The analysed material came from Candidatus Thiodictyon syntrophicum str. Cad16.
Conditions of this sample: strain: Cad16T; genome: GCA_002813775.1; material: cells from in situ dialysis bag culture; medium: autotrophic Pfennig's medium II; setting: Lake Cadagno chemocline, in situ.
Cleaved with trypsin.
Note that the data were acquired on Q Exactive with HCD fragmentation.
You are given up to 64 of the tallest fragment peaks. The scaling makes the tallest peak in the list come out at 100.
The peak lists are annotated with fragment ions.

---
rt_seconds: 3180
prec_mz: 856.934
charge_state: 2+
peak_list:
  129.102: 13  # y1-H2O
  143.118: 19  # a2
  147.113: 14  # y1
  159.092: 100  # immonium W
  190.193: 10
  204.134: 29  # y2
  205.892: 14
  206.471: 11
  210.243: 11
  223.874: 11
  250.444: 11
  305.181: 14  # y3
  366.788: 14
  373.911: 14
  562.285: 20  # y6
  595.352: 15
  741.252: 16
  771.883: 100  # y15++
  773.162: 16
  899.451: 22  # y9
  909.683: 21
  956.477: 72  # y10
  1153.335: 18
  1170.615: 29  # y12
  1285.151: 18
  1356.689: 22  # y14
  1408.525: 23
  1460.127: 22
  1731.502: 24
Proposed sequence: AVWGETLGHTVADATGK
Posterior probability: 0.99
Modifications: none; Calculated monoisotopic mass: 1711.8529 Da; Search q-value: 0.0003; Taxon: Candidatus Thiodictyon; Stretches of unproven order: A1-V2, G4-E5, T6-L7, H9-V11, A12-A14